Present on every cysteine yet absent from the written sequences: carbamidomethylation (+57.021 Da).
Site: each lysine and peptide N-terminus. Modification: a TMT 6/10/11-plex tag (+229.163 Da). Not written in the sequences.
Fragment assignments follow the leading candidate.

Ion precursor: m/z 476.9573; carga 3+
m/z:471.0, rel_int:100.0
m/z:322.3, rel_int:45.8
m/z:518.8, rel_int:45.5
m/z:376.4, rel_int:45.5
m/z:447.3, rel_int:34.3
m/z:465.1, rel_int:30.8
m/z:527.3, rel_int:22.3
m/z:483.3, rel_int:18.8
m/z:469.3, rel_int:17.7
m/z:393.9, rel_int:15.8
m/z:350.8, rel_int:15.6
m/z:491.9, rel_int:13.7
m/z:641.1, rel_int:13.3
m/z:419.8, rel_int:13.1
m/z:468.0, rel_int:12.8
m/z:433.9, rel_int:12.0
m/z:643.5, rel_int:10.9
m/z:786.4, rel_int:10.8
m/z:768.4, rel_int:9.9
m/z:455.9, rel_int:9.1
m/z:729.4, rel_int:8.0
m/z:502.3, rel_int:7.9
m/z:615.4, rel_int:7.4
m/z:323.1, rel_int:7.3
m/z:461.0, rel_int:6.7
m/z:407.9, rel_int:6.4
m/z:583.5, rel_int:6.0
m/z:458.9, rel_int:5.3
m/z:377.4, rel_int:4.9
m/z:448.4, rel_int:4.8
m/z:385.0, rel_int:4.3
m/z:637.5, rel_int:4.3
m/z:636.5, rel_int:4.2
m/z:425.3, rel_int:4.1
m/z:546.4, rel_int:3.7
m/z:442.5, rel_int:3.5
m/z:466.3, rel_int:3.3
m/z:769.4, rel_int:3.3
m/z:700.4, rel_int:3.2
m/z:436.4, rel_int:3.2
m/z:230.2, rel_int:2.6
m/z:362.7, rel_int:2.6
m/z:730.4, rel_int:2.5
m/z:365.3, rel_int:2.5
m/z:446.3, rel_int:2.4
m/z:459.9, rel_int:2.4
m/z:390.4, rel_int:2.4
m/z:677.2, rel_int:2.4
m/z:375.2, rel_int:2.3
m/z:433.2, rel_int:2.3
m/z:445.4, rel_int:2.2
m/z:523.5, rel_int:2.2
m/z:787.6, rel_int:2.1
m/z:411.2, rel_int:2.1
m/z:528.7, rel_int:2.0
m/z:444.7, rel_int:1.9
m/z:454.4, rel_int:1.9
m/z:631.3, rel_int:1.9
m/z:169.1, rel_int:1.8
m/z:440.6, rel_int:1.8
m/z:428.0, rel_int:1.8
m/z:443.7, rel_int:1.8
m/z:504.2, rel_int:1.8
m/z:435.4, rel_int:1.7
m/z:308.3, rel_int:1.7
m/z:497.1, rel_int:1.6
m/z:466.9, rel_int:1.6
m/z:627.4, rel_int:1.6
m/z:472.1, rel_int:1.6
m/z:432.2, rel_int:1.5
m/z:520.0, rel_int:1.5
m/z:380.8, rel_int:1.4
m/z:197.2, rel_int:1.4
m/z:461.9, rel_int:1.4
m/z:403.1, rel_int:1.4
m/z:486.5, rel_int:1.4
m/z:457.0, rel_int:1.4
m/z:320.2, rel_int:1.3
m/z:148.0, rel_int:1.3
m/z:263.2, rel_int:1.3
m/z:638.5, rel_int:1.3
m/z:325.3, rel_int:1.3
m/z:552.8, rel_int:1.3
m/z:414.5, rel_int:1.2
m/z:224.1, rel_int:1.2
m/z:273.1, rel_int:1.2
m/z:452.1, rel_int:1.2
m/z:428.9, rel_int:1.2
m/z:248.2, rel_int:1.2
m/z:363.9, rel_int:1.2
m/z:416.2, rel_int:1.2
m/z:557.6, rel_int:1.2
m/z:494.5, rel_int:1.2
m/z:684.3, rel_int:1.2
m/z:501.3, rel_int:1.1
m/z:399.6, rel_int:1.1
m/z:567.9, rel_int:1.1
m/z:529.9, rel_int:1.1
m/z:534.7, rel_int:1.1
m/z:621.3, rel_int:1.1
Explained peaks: y4++ = 322.3 | y5++ = 350.8 | b5++ = 365.3 | y1+ = 376.4 | y1+ M+1 = 377.4 | b6++ = 393.9 | y6++ = 407.9 | y2+ = 447.3 | y2+ M+1 = 448.4 | p-H2O+++ = 471.0 | b8++ = 491.9 | b3+ = 502.3 | b9++ = 527.3 | y3+ = 546.4 | b4+ = 615.4 | y4+ = 643.5 | y5+ = 700.4 | b5+ = 729.4 | b5+ M+1 = 730.4 | b6-H2O+ = 768.4 | b6+ = 786.4 | b6+ M+1 = 787.6
Likeliest peptide: GSQINGPVAK [0.99]
Chemical formula: C57[13C]8H111N15[15N]2O18; Monoisotopic mass: 1427.8502 Da; Mass error: -0.1 ppm; Explained intensity: 54%; Cleavages seen: 7 of 9; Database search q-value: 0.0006; Protein match: 60S ribosomal protein L23 (PAPYR_3987, A0ABQ8UN69); Species: Paratrimastix pyriformis

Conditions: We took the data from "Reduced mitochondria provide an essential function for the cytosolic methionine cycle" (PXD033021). Origin (species): Paratrimastix pyriformis. Proteolytic enzyme: trypsin. Acquisition details: instrument Orbitrap Fusion, fragmentation CID. Expect fragment mass errors of up to 0.5 m/z.